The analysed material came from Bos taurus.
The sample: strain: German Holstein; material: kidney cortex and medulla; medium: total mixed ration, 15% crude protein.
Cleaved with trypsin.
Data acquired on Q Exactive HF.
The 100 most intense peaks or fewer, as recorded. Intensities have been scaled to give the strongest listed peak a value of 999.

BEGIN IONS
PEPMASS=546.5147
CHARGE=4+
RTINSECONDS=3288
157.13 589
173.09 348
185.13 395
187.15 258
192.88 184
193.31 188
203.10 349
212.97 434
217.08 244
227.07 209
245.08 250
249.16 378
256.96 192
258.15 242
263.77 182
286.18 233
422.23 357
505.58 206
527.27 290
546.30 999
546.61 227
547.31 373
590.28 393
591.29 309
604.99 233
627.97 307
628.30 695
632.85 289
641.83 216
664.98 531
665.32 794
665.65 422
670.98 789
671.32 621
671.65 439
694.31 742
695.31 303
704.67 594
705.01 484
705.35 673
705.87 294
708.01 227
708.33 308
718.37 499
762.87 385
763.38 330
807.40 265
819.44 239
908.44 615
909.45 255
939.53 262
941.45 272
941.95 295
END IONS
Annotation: [(173.09, "b(2)"), (258.15, "y(2)-H2O"), (590.28, "y(5)"), (627.97, "y(16)+++"), (670.98, "y(17)+++"), (671.32, "y(17)+++ 13C"), (671.65, "y(17)+++ 13C2"), (704.67, "y(18)+++"), (705.01, "y(18)+++ 13C"), (705.35, "y(12)++"), (718.37, "y(6)"), (762.87, "y(13)++"), (763.38, "y(13)++ 13C"), (819.44, "y(14)++"), (941.45, "y(16)++"), (941.95, "y(16)++ 13C")]
ID: ATEDELDKYSEALKDAQEK (0.90)
Modified residues: none; Chemical formula: C92H147N23O38; Error: +0.9 ppm; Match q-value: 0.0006; Species: Bos taurus; Observed mass: 2182.030 Da